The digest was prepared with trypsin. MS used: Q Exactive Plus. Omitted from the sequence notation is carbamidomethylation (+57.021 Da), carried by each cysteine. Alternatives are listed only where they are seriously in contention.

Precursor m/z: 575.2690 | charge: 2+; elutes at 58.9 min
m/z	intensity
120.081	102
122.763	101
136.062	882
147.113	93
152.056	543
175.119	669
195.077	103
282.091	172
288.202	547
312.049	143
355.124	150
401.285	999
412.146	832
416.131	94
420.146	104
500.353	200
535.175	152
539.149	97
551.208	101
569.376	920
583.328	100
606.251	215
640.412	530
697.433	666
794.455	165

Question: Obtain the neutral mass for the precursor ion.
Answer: 1148.523 Da = 2 × (m/z − 1.00728).

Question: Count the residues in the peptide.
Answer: It has 10 residues.

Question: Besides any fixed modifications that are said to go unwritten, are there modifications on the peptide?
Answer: Yes, this peptide has cyclisation to pyroglutamate on the N-terminus and phosphorylation on S6.

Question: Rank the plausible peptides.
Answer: {"[Gln->pyro-Glu]-QENGAS[Phospho]VILR": "99%"}

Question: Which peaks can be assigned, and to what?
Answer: {"175.119": "y1", "288.202": "y2", "355.124": "b3", "401.285": "y3", "412.146": "b4", "500.353": "y4", "569.376": "y5-H3PO4", "640.412": "y6-H3PO4", "697.433": "y7-H3PO4"}

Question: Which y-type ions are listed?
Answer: y1, y2, y3 and y4.